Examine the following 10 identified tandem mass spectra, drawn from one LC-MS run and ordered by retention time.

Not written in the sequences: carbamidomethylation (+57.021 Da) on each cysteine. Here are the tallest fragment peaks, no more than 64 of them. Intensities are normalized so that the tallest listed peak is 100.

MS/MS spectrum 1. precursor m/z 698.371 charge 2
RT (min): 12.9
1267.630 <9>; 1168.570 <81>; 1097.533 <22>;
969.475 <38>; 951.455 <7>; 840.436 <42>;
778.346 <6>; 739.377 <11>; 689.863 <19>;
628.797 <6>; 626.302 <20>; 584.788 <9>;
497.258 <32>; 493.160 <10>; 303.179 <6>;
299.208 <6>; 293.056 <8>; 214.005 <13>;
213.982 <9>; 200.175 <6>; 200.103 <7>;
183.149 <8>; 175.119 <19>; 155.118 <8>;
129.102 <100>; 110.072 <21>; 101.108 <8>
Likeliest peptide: KVAQETLEGHQR (confidence 99%)
Taxon: Dreissena polymorpha; Stretches of unproven order: G9-H10
Fragment matches:
1267.630 <9> "y11"; 1168.570 <81> "y10"; 1097.533 <22> "y9";
969.475 <38> "y8"; 951.455 <7> "y8-H2O"; 840.436 <42> "y7";
778.346 <6> "none"; 739.377 <11> "y6"; 689.863 <19> "precursor-NH3 2+";
628.797 <6> "none"; 626.302 <20> "y5"; 584.788 <9> "y10 2+";
497.258 <32> "y4"; 493.160 <10> "none"; 303.179 <6> "y2";
299.208 <6> "b3"; 293.056 <8> "none"; 214.005 <13> "none";
213.982 <9> "none"; 200.175 <6> "a2"; 200.103 <7> "AQ internal";
183.149 <8> "none"; 175.119 <19> "y1"; 155.118 <8> "none";
129.102 <100> "none"; 110.072 <21> "immonium H"; 101.108 <8> "a1"

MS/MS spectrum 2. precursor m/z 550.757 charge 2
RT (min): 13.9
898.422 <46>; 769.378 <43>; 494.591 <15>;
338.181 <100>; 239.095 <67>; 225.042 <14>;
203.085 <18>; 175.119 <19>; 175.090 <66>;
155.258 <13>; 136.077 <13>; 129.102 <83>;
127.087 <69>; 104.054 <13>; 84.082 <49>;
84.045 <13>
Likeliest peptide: AMESTKDYR (confidence 99%)
Stretches of unproven order: A1-M2, S4-D7
Fragment matches:
898.422 <46> "y7"; 769.378 <43> "y6"; 494.591 <15> "none";
338.181 <100> "y2"; 239.095 <67> "none"; 225.042 <14> "none";
203.085 <18> "b2"; 175.119 <19> "y1"; 175.090 <66> "a2";
155.258 <13> "none"; 136.077 <13> "immonium Y"; 129.102 <83> "none";
127.087 <69> "none"; 104.054 <13> "immonium M"; 84.082 <49> "immonium K-NH3";
84.045 <13> "immonium E-H2O"

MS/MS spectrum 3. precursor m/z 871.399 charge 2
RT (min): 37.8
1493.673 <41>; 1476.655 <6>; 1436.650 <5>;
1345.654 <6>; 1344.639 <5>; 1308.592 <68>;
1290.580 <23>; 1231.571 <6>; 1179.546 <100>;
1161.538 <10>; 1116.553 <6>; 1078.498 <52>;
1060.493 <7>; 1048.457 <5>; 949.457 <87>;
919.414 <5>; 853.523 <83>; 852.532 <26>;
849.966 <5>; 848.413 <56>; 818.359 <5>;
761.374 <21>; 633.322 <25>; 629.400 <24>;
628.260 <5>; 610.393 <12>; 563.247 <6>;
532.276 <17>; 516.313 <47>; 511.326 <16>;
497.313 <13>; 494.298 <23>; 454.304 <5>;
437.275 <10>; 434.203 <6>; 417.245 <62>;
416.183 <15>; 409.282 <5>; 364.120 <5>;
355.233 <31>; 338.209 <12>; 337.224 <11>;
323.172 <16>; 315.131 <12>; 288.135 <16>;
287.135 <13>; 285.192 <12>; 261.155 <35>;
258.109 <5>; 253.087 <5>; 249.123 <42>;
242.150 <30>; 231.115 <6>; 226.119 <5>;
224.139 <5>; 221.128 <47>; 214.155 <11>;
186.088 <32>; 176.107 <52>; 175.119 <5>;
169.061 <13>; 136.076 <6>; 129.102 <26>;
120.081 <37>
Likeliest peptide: FTGQETETSQTRDEL (confidence 98%)
Taxon: Dreissena polymorpha; Stretches of unproven order: F1-T2, R12-L15
Fragment matches:
1493.673 <41> "y13"; 1476.655 <6> "y13-NH3"; 1436.650 <5> "y12";
1345.654 <6> "none"; 1344.639 <5> "none"; 1308.592 <68> "y11";
1290.580 <23> "y11-H2O"; 1231.571 <6> "none"; 1179.546 <100> "y10";
1161.538 <10> "y10-H2O"; 1116.553 <6> "none"; 1078.498 <52> "y9";
1060.493 <7> "y9-H2O"; 1048.457 <5> "none"; 949.457 <87> "y8";
919.414 <5> "none"; 853.523 <83> "none"; 852.532 <26> "none";
849.966 <5> "none"; 848.413 <56> "y7"; 818.359 <5> "none";
761.374 <21> "y6"; 633.322 <25> "y5"; 629.400 <24> "none";
628.260 <5> "none"; 610.393 <12> "none"; 563.247 <6> "b5";
532.276 <17> "y4"; 516.313 <47> "none"; 511.326 <16> "none";
497.313 <13> "none"; 494.298 <23> "none"; 454.304 <5> "none";
437.275 <10> "none"; 434.203 <6> "b4"; 417.245 <62> "none";
416.183 <15> "none"; 409.282 <5> "none"; 364.120 <5> "none";
355.233 <31> "none"; 338.209 <12> "none"; 337.224 <11> "none";
323.172 <16> "none"; 315.131 <12> "GQE internal"; 288.135 <16> "b3-H2O";
287.135 <13> "TGQ internal"; 285.192 <12> "none"; 261.155 <35> "none";
258.109 <5> "QE internal"; 253.087 <5> "none"; 249.123 <42> "b2";
242.150 <30> "none"; 231.115 <6> "b2-H2O"; 226.119 <5> "none";
224.139 <5> "none"; 221.128 <47> "a2"; 214.155 <11> "none";
186.088 <32> "GQ internal"; 176.107 <52> "none"; 175.119 <5> "none";
169.061 <13> "none"; 136.076 <6> "none"; 129.102 <26> "none";
120.081 <37> "immonium F"

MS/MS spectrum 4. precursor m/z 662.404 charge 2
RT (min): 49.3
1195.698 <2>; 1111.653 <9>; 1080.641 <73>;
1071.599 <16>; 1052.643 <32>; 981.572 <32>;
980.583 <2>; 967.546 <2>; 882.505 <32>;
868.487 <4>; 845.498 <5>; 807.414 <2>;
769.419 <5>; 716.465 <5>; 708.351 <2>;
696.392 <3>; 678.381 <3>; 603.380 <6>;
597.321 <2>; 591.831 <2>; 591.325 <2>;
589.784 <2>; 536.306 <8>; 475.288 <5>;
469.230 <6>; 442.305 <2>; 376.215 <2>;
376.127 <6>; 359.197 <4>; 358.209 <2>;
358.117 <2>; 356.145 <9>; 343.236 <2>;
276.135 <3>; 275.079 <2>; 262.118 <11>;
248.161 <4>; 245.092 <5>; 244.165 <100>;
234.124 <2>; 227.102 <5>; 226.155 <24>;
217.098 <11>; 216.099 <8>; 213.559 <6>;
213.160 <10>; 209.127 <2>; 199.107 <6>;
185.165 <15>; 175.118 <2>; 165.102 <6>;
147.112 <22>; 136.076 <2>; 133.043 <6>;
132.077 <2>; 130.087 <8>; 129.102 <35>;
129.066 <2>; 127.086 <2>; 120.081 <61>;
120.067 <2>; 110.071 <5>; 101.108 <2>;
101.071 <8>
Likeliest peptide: IVVELRGDVVPK (confidence 90%)
Stretches of unproven order: I1-V2, V3-D8
Fragment matches:
1195.698 <2> "none"; 1111.653 <9> "y10"; 1080.641 <73> "b10";
1071.599 <16> "none"; 1052.643 <32> "a10"; 981.572 <32> "b9";
980.583 <2> "none"; 967.546 <2> "none"; 882.505 <32> "b8";
868.487 <4> "none"; 845.498 <5> "none"; 807.414 <2> "none";
769.419 <5> "none"; 716.465 <5> "none"; 708.351 <2> "none";
696.392 <3> "none"; 678.381 <3> "none"; 603.380 <6> "none";
597.321 <2> "y6-NH3"; 591.831 <2> "none"; 591.325 <2> "none";
589.784 <2> "none"; 536.306 <8> "none"; 475.288 <5> "none";
469.230 <6> "none"; 442.305 <2> "y4"; 376.215 <2> "none";
376.127 <6> "none"; 359.197 <4> "none"; 358.209 <2> "none";
358.117 <2> "none"; 356.145 <9> "none"; 343.236 <2> "y3";
276.135 <3> "none"; 275.079 <2> "none"; 262.118 <11> "none";
248.161 <4> "none"; 245.092 <5> "none"; 244.165 <100> "y2";
234.124 <2> "none"; 227.102 <5> "none"; 226.155 <24> "y2-H2O";
217.098 <11> "none"; 216.099 <8> "none"; 213.559 <6> "none";
213.160 <10> "b2"; 209.127 <2> "none"; 199.107 <6> "none";
185.165 <15> "a2"; 175.118 <2> "none"; 165.102 <6> "none";
147.112 <22> "y1"; 136.076 <2> "none"; 133.043 <6> "none";
132.077 <2> "none"; 130.087 <8> "y1-NH3"; 129.102 <35> "y1-H2O";
129.066 <2> "none"; 127.086 <2> "none"; 120.081 <61> "none";
120.067 <2> "none"; 110.071 <5> "none"; 101.108 <2> "immonium K";
101.071 <8> "none"

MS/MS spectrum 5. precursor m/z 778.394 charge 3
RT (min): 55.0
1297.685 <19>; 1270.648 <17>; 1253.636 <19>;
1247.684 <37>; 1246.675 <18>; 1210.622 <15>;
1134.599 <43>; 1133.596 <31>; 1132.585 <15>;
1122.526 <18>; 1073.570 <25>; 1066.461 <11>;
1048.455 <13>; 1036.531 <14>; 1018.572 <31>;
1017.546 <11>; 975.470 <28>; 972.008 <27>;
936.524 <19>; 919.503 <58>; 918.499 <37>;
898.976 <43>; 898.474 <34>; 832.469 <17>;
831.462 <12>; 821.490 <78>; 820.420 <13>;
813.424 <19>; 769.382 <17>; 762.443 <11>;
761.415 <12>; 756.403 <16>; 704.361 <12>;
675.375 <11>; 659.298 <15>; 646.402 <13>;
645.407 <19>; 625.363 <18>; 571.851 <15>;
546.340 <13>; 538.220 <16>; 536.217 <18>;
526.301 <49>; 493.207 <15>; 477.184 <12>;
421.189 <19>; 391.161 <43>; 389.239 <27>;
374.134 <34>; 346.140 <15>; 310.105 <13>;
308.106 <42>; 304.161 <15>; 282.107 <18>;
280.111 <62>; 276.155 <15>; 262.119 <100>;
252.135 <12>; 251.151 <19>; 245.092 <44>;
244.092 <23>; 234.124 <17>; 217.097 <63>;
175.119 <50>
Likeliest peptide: FNEFGLNTLSHHDPVVHLEK (confidence 99%)
Taxon: Dreissena polymorpha; Stretches of unproven order: F1-N2, G5-L6, T8-L9, P14-V15, E19-K20
Fragment matches:
1297.685 <19> "y11"; 1270.648 <17> "none"; 1253.636 <19> "none";
1247.684 <37> "none"; 1246.675 <18> "none"; 1210.622 <15> "y10";
1134.599 <43> "none"; 1133.596 <31> "none"; 1132.585 <15> "none";
1122.526 <18> "none"; 1073.570 <25> "y9"; 1066.461 <11> "none";
1048.455 <13> "none"; 1036.531 <14> "none"; 1018.572 <31> "none";
1017.546 <11> "none"; 975.470 <28> "none"; 972.008 <27> "y17 2+";
936.524 <19> "y8"; 919.503 <58> "y8-NH3"; 918.499 <37> "y8-H2O";
898.976 <43> "y16 2+ isotope"; 898.474 <34> "y16 2+"; 832.469 <17> "none";
831.462 <12> "none"; 821.490 <78> "y7"; 820.420 <13> "none";
813.424 <19> "y14 2+"; 769.382 <17> "none"; 762.443 <11> "none";
761.415 <12> "none"; 756.403 <16> "y13 2+"; 704.361 <12> "none";
675.375 <11> "none"; 659.298 <15> "none"; 646.402 <13> "none";
645.407 <19> "none"; 625.363 <18> "y5"; 571.851 <15> "none";
546.340 <13> "PVVHL internal"; 538.220 <16> "b4"; 536.217 <18> "none";
526.301 <49> "y4"; 493.207 <15> "none"; 477.184 <12> "SHHD internal";
421.189 <19> "none"; 391.161 <43> "b3"; 389.239 <27> "y3";
374.134 <34> "b3-NH3"; 346.140 <15> "none"; 310.105 <13> "none";
308.106 <42> "none"; 304.161 <15> "none"; 282.107 <18> "none";
280.111 <62> "none"; 276.155 <15> "y2"; 262.119 <100> "b2";
252.135 <12> "none"; 251.151 <19> "HL internal"; 245.092 <44> "b2-NH3";
244.092 <23> "NE internal"; 234.124 <17> "a2"; 217.097 <63> "none";
175.119 <50> "none"

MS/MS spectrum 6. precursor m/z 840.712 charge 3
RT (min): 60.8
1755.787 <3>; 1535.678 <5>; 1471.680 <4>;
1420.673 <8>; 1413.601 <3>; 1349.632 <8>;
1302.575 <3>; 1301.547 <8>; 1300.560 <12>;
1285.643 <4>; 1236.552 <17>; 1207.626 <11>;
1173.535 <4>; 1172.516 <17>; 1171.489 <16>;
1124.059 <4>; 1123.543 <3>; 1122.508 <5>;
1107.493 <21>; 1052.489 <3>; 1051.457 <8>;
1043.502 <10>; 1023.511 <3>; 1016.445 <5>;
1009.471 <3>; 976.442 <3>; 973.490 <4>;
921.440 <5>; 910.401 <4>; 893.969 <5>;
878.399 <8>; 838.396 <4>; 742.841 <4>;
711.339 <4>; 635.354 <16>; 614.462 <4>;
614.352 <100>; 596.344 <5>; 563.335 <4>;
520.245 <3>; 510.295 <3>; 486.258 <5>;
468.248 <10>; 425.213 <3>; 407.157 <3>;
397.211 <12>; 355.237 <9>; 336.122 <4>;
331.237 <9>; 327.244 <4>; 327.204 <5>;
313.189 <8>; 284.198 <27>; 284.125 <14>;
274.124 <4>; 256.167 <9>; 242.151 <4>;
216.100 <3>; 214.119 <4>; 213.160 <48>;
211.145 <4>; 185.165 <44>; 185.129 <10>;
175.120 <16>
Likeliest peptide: VLAAAGSMGYDALEGEM[Oxidation]CDLM[Oxidation]KR (confidence 99%)
Taxon: Dreissena polymorpha; Stretches of unproven order: V1-L2, A5-M8, G9-Y10, L13-E14, G15-E16, C18-D19, L20-K22
Fragment matches:
1755.787 <3> "none"; 1535.678 <5> "b16"; 1471.680 <4> "none";
1420.673 <8> "none"; 1413.601 <3> "y11"; 1349.632 <8> "b14";
1302.575 <3> "none"; 1301.547 <8> "none"; 1300.560 <12> "none";
1285.643 <4> "none"; 1236.552 <17> "none"; 1207.626 <11> "none";
1173.535 <4> "none"; 1172.516 <17> "none"; 1171.489 <16> "y9";
1124.059 <4> "none"; 1123.543 <3> "none"; 1122.508 <5> "none";
1107.493 <21> "b12"; 1052.489 <3> "none"; 1051.457 <8> "none";
1043.502 <10> "none"; 1023.511 <3> "none"; 1016.445 <5> "none";
1009.471 <3> "none"; 976.442 <3> "none"; 973.490 <4> "none";
921.440 <5> "b10"; 910.401 <4> "y15 2+"; 893.969 <5> "none";
878.399 <8> "none"; 838.396 <4> "y6"; 742.841 <4> "y12 2+";
711.339 <4> "none"; 635.354 <16> "none"; 614.462 <4> "none";
614.352 <100> "none"; 596.344 <5> "none"; 563.335 <4> "y4";
520.245 <3> "none"; 510.295 <3> "none"; 486.258 <5> "none";
468.248 <10> "none"; 425.213 <3> "none"; 407.157 <3> "GYDA internal";
397.211 <12> "none"; 355.237 <9> "b4"; 336.122 <4> "GYD internal";
331.237 <9> "none"; 327.244 <4> "none"; 327.204 <5> "LAAA internal";
313.189 <8> "none"; 284.198 <27> "b3"; 284.125 <14> "none";
274.124 <4> "none"; 256.167 <9> "LAA internal"; 242.151 <4> "none";
216.100 <3> "AGS internal"; 214.119 <4> "AAA internal"; 213.160 <48> "b2";
211.145 <4> "none"; 185.165 <44> "a2"; 185.129 <10> "none";
175.120 <16> "y1"

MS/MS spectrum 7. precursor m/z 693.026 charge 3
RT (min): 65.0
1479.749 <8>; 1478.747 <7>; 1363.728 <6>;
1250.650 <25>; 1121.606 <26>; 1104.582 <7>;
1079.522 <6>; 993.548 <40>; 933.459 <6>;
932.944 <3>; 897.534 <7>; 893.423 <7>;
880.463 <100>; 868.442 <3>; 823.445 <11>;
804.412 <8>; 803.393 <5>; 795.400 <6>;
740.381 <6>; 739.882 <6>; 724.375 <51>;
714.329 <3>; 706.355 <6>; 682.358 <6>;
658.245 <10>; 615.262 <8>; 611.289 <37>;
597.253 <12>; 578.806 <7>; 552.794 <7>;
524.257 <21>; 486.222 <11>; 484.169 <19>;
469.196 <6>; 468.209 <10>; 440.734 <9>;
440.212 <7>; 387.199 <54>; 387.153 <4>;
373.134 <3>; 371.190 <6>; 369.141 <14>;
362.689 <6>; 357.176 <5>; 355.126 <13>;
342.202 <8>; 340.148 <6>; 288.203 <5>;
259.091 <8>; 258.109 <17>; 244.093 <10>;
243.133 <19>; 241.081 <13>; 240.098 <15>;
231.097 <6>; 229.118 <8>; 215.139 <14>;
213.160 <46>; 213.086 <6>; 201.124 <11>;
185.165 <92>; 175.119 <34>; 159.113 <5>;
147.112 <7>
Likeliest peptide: VLEEQDLEQIGVLSHPDR (confidence 99%)
Taxon: Dreissena polymorpha; Stretches of unproven order: V1-L2, E4-Q5, P16-D17
Fragment matches:
1479.749 <8> "y13 isotope"; 1478.747 <7> "y13"; 1363.728 <6> "y12";
1250.650 <25> "y11"; 1121.606 <26> "y10"; 1104.582 <7> "y10-NH3";
1079.522 <6> "none"; 993.548 <40> "y9"; 933.459 <6> "none";
932.944 <3> "y16 2+"; 897.534 <7> "none"; 893.423 <7> "none";
880.463 <100> "y8"; 868.442 <3> "y15 2+"; 823.445 <11> "y7";
804.412 <8> "none"; 803.393 <5> "none"; 795.400 <6> "y14-NH3 2+";
740.381 <6> "y13 2+ isotope"; 739.882 <6> "y13 2+"; 724.375 <51> "y6";
714.329 <3> "b6"; 706.355 <6> "y6-H2O"; 682.358 <6> "none";
658.245 <10> "none"; 615.262 <8> "none"; 611.289 <37> "y5";
597.253 <12> "none"; 578.806 <7> "none"; 552.794 <7> "y10-NH3 2+";
524.257 <21> "y4"; 486.222 <11> "EQDL internal"; 484.169 <19> "none";
469.196 <6> "none"; 468.209 <10> "none"; 440.734 <9> "y8 2+";
440.212 <7> "none"; 387.199 <54> "y3"; 387.153 <4> "EEQ internal";
373.134 <3> "EQD internal"; 371.190 <6> "LEQ internal"; 369.141 <14> "EEQ-H2O internal";
362.689 <6> "y6 2+"; 357.176 <5> "QDL internal"; 355.126 <13> "EQD-H2O internal";
342.202 <8> "b3"; 340.148 <6> "none"; 288.203 <5> "none";
259.091 <8> "EE internal"; 258.109 <17> "EQ internal"; 244.093 <10> "QD internal";
243.133 <19> "LE internal"; 241.081 <13> "EE-H2O internal"; 240.098 <15> "EQ-H2O internal";
231.097 <6> "EE-CO internal"; 229.118 <8> "DL internal"; 215.139 <14> "LE-CO internal";
213.160 <46> "b2"; 213.086 <6> "PD internal"; 201.124 <11> "LS internal";
185.165 <92> "a2"; 175.119 <34> "y1"; 159.113 <5> "none";
147.112 <7> "none"

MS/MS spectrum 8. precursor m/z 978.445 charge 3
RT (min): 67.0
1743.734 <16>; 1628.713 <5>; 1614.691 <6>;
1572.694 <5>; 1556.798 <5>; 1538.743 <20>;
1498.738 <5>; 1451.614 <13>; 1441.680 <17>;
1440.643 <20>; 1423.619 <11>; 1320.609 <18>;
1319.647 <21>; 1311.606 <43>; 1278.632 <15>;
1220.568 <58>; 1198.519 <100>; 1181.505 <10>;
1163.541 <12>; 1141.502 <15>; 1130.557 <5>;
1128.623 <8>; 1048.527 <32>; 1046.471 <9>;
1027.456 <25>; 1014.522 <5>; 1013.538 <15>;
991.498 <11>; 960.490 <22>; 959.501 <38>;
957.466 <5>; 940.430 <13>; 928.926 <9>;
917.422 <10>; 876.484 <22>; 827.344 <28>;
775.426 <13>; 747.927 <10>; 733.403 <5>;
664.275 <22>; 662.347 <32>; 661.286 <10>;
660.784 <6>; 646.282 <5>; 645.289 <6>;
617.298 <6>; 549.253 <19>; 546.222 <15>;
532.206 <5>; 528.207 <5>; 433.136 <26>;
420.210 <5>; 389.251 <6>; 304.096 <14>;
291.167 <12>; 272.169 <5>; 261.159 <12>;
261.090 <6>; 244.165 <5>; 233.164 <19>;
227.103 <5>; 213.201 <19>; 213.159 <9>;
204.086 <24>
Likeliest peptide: IFEEGDTREENMYVGDGDTLGSELTR (confidence 99%)
Taxon: Dreissena polymorpha; Stretches of unproven order: I1-F2, E3-E9, E10-N11, G21-E23, L24-R26
Fragment matches:
1743.734 <16> "none"; 1628.713 <5> "none"; 1614.691 <6> "b13";
1572.694 <5> "none"; 1556.798 <5> "none"; 1538.743 <20> "none";
1498.738 <5> "none"; 1451.614 <13> "b12"; 1441.680 <17> "none";
1440.643 <20> "none"; 1423.619 <11> "a12"; 1320.609 <18> "none";
1319.647 <21> "y13"; 1311.606 <43> "none"; 1278.632 <15> "none";
1220.568 <58> "y12"; 1198.519 <100> "none"; 1181.505 <10> "none";
1163.541 <12> "y11"; 1141.502 <15> "none"; 1130.557 <5> "none";
1128.623 <8> "none"; 1048.527 <32> "y10"; 1046.471 <9> "none";
1027.456 <25> "none"; 1014.522 <5> "none"; 1013.538 <15> "none";
991.498 <11> "y9"; 960.490 <22> "none"; 959.501 <38> "none";
957.466 <5> "none"; 940.430 <13> "none"; 928.926 <9> "y17 2+";
917.422 <10> "none"; 876.484 <22> "y8"; 827.344 <28> "none";
775.426 <13> "y7"; 747.927 <10> "none"; 733.403 <5> "none";
664.275 <22> "none"; 662.347 <32> "y6"; 661.286 <10> "none";
660.784 <6> "b11 2+"; 646.282 <5> "none"; 645.289 <6> "none";
617.298 <6> "none"; 549.253 <19> "none"; 546.222 <15> "none";
532.206 <5> "none"; 528.207 <5> "none"; 433.136 <26> "none";
420.210 <5> "none"; 389.251 <6> "y3"; 304.096 <14> "none";
291.167 <12> "none"; 272.169 <5> "none"; 261.159 <12> "b2";
261.090 <6> "none"; 244.165 <5> "none"; 233.164 <19> "a2";
227.103 <5> "none"; 213.201 <19> "none"; 213.159 <9> "none";
204.086 <24> "none"

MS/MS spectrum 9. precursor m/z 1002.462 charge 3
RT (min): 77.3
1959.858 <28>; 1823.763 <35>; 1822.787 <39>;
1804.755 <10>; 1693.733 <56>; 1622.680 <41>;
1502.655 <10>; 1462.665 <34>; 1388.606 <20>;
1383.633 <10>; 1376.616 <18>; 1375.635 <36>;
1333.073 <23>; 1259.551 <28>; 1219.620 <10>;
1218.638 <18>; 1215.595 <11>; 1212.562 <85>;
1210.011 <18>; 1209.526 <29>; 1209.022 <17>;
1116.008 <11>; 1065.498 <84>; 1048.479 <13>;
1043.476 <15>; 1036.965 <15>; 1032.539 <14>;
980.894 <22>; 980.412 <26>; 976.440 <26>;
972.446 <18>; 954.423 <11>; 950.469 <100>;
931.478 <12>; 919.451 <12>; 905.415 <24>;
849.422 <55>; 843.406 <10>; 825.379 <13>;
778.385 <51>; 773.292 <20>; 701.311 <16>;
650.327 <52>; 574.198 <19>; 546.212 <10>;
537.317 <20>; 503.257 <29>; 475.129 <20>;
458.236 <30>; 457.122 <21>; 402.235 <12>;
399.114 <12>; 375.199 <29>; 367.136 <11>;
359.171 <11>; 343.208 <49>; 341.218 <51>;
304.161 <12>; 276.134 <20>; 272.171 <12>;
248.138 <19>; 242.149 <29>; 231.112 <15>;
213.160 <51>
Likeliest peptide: VLQFTGESALHEACSYFDTAQFQAER (confidence 99%)
Taxon: Dreissena polymorpha; Stretches of unproven order: V1-L2, G6-E7, S8-A9, E25-R26
Fragment matches:
1959.858 <28> "none"; 1823.763 <35> "none"; 1822.787 <39> "y15";
1804.755 <10> "y15-H2O"; 1693.733 <56> "y14"; 1622.680 <41> "y13";
1502.655 <10> "none"; 1462.665 <34> "y12"; 1388.606 <20> "y24-NH3 2+";
1383.633 <10> "none"; 1376.616 <18> "none"; 1375.635 <36> "y11";
1333.073 <23> "y23 2+"; 1259.551 <28> "y22 2+"; 1219.620 <10> "none";
1218.638 <18> "none"; 1215.595 <11> "none"; 1212.562 <85> "y10";
1210.011 <18> "none"; 1209.526 <29> "y21 2+ isotope"; 1209.022 <17> "y21 2+";
1116.008 <11> "y19 2+"; 1065.498 <84> "y9"; 1048.479 <13> "y9-NH3";
1043.476 <15> "none"; 1036.965 <15> "y17 2+"; 1032.539 <14> "none";
980.894 <22> "none"; 980.412 <26> "y16 2+"; 976.440 <26> "none";
972.446 <18> "none"; 954.423 <11> "none"; 950.469 <100> "y8";
931.478 <12> "none"; 919.451 <12> "none"; 905.415 <24> "none";
849.422 <55> "y7"; 843.406 <10> "none"; 825.379 <13> "none";
778.385 <51> "y6"; 773.292 <20> "none"; 701.311 <16> "none";
650.327 <52> "y5"; 574.198 <19> "none"; 546.212 <10> "none";
537.317 <20> "none"; 503.257 <29> "y4"; 475.129 <20> "none";
458.236 <30> "none"; 457.122 <21> "none"; 402.235 <12> "none";
399.114 <12> "none"; 375.199 <29> "y3"; 367.136 <11> "none";
359.171 <11> "none"; 343.208 <49> "none"; 341.218 <51> "b3";
304.161 <12> "y2"; 276.134 <20> "QF internal"; 272.171 <12> "none";
248.138 <19> "QF-CO internal"; 242.149 <29> "LQ internal"; 231.112 <15> "none";
213.160 <51> "b2"

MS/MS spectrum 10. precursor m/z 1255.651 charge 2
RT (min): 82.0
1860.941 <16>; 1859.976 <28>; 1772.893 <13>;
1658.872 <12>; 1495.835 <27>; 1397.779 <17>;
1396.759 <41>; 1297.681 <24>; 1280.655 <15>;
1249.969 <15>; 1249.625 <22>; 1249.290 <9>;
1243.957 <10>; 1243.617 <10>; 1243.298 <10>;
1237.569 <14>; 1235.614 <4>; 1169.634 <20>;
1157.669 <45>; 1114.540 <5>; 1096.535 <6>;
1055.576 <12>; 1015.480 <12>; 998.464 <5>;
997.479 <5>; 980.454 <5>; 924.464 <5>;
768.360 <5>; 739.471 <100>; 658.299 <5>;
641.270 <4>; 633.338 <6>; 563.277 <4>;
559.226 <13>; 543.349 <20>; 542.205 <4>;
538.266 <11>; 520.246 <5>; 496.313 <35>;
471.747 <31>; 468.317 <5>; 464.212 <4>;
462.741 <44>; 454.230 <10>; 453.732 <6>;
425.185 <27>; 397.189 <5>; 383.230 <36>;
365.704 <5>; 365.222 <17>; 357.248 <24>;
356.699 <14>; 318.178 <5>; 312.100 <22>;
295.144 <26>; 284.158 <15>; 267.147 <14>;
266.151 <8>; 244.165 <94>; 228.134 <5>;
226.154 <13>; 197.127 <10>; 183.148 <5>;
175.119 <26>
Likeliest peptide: FFLGSVSNYVVQNCGVPVSVIPK (confidence 90%)
Taxon: Dreissena polymorpha; Stretches of unproven order: L3-V6, S7-N8, C14-V16, P17-V18, S19-V20, P22-K23
Fragment matches:
1860.941 <16> "none"; 1859.976 <28> "y17"; 1772.893 <13> "none";
1658.872 <12> "y15"; 1495.835 <27> "y14"; 1397.779 <17> "none";
1396.759 <41> "y13"; 1297.681 <24> "y12"; 1280.655 <15> "y12-NH3";
1249.969 <15> "none"; 1249.625 <22> "none"; 1249.290 <9> "none";
1243.957 <10> "none"; 1243.617 <10> "none"; 1243.298 <10> "none";
1237.569 <14> "none"; 1235.614 <4> "none"; 1169.634 <20> "y11";
1157.669 <45> "none"; 1114.540 <5> "b10"; 1096.535 <6> "b10-H2O";
1055.576 <12> "y10"; 1015.480 <12> "b9"; 998.464 <5> "b9-NH3";
997.479 <5> "b9-H2O"; 980.454 <5> "none"; 924.464 <5> "none";
768.360 <5> "none"; 739.471 <100> "y7"; 658.299 <5> "none";
641.270 <4> "none"; 633.338 <6> "b6-H2O"; 563.277 <4> "none";
559.226 <13> "none"; 543.349 <20> "y5"; 542.205 <4> "none";
538.266 <11> "none"; 520.246 <5> "none"; 496.313 <35> "PVSVI internal";
471.747 <31> "none"; 468.317 <5> "none"; 464.212 <4> "VSNY internal";
462.741 <44> "none"; 454.230 <10> "none"; 453.732 <6> "none";
425.185 <27> "none"; 397.189 <5> "none"; 383.230 <36> "VPVS internal";
365.704 <5> "none"; 365.222 <17> "none"; 357.248 <24> "y3";
356.699 <14> "none"; 318.178 <5> "FLG internal"; 312.100 <22> "none";
295.144 <26> "b2"; 284.158 <15> "PVS internal"; 267.147 <14> "a2";
266.151 <8> "PVS-H2O internal"; 244.165 <94> "y2"; 228.134 <5> "VQ internal";
226.154 <13> "y2-H2O"; 197.127 <10> "VP internal"; 183.148 <5> "none";
175.119 <26> "none"

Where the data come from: This sample is of Dreissena polymorpha origin. The proteins were cleaved with trypsin. Tandem mass spectra were obtained on Q Exactive.